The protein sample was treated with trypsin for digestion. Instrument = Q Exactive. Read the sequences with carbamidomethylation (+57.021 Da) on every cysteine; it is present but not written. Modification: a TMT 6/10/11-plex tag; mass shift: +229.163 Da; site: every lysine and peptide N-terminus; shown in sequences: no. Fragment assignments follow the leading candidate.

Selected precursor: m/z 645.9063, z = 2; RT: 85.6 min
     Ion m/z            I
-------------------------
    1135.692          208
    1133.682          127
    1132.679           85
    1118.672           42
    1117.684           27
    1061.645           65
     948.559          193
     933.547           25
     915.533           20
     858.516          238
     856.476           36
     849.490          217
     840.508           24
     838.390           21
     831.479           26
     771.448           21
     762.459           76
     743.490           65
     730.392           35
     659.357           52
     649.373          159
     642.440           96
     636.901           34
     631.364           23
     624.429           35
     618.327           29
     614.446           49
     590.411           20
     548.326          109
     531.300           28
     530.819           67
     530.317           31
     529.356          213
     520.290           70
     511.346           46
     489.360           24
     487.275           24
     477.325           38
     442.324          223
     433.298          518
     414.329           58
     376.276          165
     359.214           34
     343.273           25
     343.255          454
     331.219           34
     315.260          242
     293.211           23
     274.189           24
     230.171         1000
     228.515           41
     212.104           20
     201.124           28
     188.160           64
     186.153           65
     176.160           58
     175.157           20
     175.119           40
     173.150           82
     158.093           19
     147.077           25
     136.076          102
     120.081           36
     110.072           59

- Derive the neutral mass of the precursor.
  1289.798 Da; that is (m/z − 1.00728) times 2.

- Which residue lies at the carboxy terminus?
  K = lysine.

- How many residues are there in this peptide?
  The peptide has 8 residues.

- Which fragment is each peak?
  int(SL) = 201.12; cleaved tag = 230.17; a_1+ = 315.26; b_1+ = 343.26; y_1+ = 376.28; a_2+ = 414.33; y_2+ = 433.30; b_2+ = 442.32; b_3-H2O+ = 511.35; b_3+ = 529.36; y_3-H2O+ = 530.32; y_3-NH3+ = 531.30; y_3+ = 548.33; a_4+ = 614.45; b_4-H2O+ = 624.43; y_4-H2O+ = 631.36; precursor-H2O++ = 636.90; b_4+ = 642.44; y_4+ = 649.37; b_5+ = 743.49; y_5+ = 762.46; y_6-H2O+ = 831.48; b_6-H2O+ = 840.51; y_6+ = 849.49; b_6+ = 858.52; b_7+ = 915.53; y_7+ = 948.56

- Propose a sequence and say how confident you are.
    LVSLTDGK | 99%